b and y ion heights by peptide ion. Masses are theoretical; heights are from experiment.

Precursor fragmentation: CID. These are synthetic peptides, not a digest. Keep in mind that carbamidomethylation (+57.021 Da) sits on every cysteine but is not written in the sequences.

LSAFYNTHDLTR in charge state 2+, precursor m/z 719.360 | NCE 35
- '1324.628' '133' y11
- '1263.600' '800' b11
- '1237.596' '800' y10
- '1166.559' '1733' y9
- '1162.553' '1067' b10
- '1049.469' '2400' b9
- '1019.490' '9467' y8
- '934.442' '1466' b8
- '856.427' '9999' y7
- '797.383' '400' b7
- '742.384' '4399' y6
- '696.335' '666' b6
- '662.818' '5468' y11++
- '641.337' '5200' y5
- '632.304' '133' b11++
- '619.302' '9330' y10++
- '583.783' '4133' y9++
- '582.292' '666' b5
- '525.238' '267' b9++
- '510.249' '2134' y8++
- '504.278' '4133' y4
- '428.717' '400' y7++
- '419.229' '533' b4
- '389.251' '2400' y3
- '371.696' '133' y6++
- '276.167' '933' y2
- '272.160' '533' b3

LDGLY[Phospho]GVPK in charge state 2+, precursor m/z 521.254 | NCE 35
- '928.418' '1899' y8
- '895.396' '500' b8
- '813.391' '9999' y7
- '798.343' '4299' b7
- '756.369' '800' y6
- '699.275' '100' b6
- '643.285' '8300' y5
- '642.253' '800' b5
- '464.712' '1999' y8++
- '407.199' '4799' y7++
- '400.255' '1999' y4
- '399.224' '1000' b4
- '378.688' '200' y6++
- '343.234' '200' y3
- '286.140' '1700' b3
- '244.166' '5200' y2
- '229.118' '3100' b2
- '200.631' '1200' y4++

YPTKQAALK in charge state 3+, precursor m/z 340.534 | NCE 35
- '530.330' '100' y5
- '490.266' '200' b4
- '437.245' '100' b8++
- '428.766' '9999' y8++
- '402.271' '400' y4
- '380.703' '600' b7++
- '380.240' '1800' y7++
- '331.234' '500' y3
- '265.668' '100' y5++
- '261.123' '200' b2
- '147.113' '600' y1

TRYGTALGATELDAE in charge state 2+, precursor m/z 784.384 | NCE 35
- '1420.707' '349' b14
- '1349.670' '2558' b13
- '1310.611' '1976' y13
- '1234.643' '5580' b12
- '1147.548' '349' y12
- '1121.559' '5234' b11
- '1090.526' '233' y11
- '992.516' '4419' b10
- '989.479' '1047' y10
- '918.441' '2673' y9
- '891.468' '8954' b9
- '820.431' '2209' b8
- '805.357' '2907' y8
- '763.410' '8485' b7
- '748.336' '814' y7
- '710.857' '8720' b14++
- '677.299' '3838' y6
- '675.338' '9999' b13++
- '650.326' '3603' b6
- '617.825' '814' b12++
- '579.289' '1511' b5
- '576.251' '1163' y5
- '561.283' '1163' b11++
- '496.762' '116' b10++
- '478.241' '465' b4
- '447.209' '1395' y4
- '421.219' '349' b3
- '334.124' '814' y3
- '258.156' '581' b2

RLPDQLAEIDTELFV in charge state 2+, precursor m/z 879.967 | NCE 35
- '1494.780' '1300' b13
- '1489.742' '200' y13
- '1381.696' '1000' b12
- '1252.653' '300' b11
- '1151.605' '500' b10
- '1036.579' '2099' b9
- '965.483' '200' y8
- '923.495' '1000' b8
- '836.440' '400' y7
- '821.428' '9999' b14++
- '794.452' '700' b7
- '747.894' '5497' b13++
- '723.415' '600' b6
- '691.352' '2600' b12++
- '626.830' '200' b11++
- '610.331' '200' b5
- '608.329' '200' y5
- '482.272' '200' b4
- '378.239' '100' y3
- '265.155' '200' y2

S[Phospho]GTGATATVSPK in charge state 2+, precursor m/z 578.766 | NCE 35
- '1010.419' '100' b11
- '932.505' '200' y10
- '913.366' '1000' b10
- '831.457' '5497' y9
- '826.334' '1500' b9
- '774.436' '3200' y8
- '727.266' '300' b8
- '703.398' '8900' y7
- '626.218' '300' b7
- '602.351' '2900' y6
- '555.181' '1200' b6
- '531.314' '4299' y5
- '495.267' '500' y11++
- '466.756' '400' y10++
- '454.133' '3798' b5
- '430.266' '1100' y4
- '383.096' '1600' b4
- '352.203' '200' y7++
- '331.198' '9999' y3
- '326.075' '1500' b3
- '244.166' '2400' y2
- '225.027' '200' b2